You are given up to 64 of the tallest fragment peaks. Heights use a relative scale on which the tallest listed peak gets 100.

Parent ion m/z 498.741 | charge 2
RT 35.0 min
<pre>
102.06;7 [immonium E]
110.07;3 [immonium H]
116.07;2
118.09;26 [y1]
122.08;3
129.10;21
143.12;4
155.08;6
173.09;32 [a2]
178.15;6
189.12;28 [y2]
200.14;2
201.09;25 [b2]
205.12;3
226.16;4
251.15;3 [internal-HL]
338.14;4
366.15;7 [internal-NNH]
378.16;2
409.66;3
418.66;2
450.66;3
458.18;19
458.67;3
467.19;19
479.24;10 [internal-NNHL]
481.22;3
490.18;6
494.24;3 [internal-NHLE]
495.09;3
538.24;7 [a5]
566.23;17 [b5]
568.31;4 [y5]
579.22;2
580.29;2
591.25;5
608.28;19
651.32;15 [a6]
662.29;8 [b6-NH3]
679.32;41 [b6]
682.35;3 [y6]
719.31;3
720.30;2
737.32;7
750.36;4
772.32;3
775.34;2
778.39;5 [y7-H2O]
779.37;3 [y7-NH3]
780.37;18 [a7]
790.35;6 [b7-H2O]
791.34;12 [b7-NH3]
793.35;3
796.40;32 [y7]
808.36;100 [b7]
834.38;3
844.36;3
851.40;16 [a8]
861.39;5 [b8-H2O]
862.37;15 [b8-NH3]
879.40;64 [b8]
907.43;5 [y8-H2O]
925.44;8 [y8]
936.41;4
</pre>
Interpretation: AENNHLEAV, 0.99
Chemical formula: C41H65N13O16; Theoretical neutral mass: 995.4672 Da; Bonds covered: 8 of 8; Source protein: Histone-lysine N-methyltransferase EHMT1 (EHMT1, Q9H9B1); Protein positions: 814-822; Organism: Homo sapiens; Measured neutral mass: 995.467 Da

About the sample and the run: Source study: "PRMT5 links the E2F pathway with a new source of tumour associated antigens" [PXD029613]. organism=Homo sapiens. Experimental condition: strain: HCT116; material: colon cancer cells. Take into account that no protease digestion was applied to these peptides. MS instrument: Orbitrap Fusion Lumos.